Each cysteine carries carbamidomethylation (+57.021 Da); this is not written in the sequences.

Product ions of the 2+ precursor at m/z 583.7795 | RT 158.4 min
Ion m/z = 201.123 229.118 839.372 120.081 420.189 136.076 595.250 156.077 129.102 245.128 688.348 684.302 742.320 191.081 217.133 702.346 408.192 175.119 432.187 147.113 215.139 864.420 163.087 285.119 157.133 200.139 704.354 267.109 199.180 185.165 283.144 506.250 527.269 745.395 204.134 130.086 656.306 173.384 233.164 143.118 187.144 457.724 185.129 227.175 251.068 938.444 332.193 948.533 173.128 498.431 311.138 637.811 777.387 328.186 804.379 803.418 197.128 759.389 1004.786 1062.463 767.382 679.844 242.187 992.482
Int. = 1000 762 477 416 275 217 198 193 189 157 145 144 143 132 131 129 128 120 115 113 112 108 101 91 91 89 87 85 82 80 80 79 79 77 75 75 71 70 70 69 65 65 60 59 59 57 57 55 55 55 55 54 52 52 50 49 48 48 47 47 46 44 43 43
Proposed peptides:
1) DIVPFYFEH [secure]
Calculated monoisotopic mass: 1165.5444 Da
Intensity explained: 59%
Precursor neutral mass: 1165.544 Da
Termini: one end was not made by the enzyme
Residues the ladder does not order: D1-I2
Identified fragments: 120.081: imm F, 136.076: imm Y, 156.077: y1, 197.128: internal-VP, 201.123: a2, 217.133: internal-PF-CO, 229.118: b2, 245.128: internal-PF, 267.109: y2-H2O, 283.144: internal-FY-CO, 285.119: y2, 311.138: internal-FY, 328.186: b3, 408.192: internal-PFY, 420.189: y6++, 432.187: y3, 595.250: y4, 684.302: internal-PFYFE, 742.320: y5, 839.372: y6, 938.444: y7

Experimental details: Sample conditions: organism: human gut microbiota; material: fecal microbes (stool). Proteins were digested with trypsin. Fragment spectra were generated by HCD and measured on Orbitrap Fusion.